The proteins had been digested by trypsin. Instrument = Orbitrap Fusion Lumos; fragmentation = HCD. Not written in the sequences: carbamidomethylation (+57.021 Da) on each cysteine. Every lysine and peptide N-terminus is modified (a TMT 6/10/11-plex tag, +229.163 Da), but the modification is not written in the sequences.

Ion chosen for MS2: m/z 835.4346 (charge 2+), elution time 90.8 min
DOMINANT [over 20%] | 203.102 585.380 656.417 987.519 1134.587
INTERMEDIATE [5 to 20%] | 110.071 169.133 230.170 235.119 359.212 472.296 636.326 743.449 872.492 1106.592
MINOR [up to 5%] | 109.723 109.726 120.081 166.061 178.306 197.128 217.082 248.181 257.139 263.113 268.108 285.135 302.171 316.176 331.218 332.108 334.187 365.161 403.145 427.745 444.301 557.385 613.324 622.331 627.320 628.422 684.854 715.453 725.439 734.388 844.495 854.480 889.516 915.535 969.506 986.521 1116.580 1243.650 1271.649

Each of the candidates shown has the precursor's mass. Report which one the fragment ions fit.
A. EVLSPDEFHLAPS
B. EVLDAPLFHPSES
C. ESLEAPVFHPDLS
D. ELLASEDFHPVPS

(D)

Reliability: 99%
Peak assignments:
110.071,Imm-H
120.081,Imm-F
169.133,PV-CO internal
197.128,PV internal
203.102,y2
217.082,SE internal
230.170,intact tag
235.119,HP internal
257.139,FH-CO internal
285.135,FH internal
302.171,y3
331.218,a1
332.108,SED internal
334.187,HPV internal
359.212,b1
403.145,ASED internal
444.301,a2
472.296,b2
557.385,a3
585.380,b3
627.320,b9-H2O 2+
628.422,a4
636.326,b9 2+
656.417,b4
684.854,b10 2+
715.453,a5
725.439,b5-H2O
734.388,b11 2+
743.449,b5
844.495,a6
854.480,b6-H2O
872.492,b6
969.506,b7-H2O
987.519,b7
1106.592,a8
1116.580,b8-H2O
1134.587,b8
1243.650,a9
1271.649,b9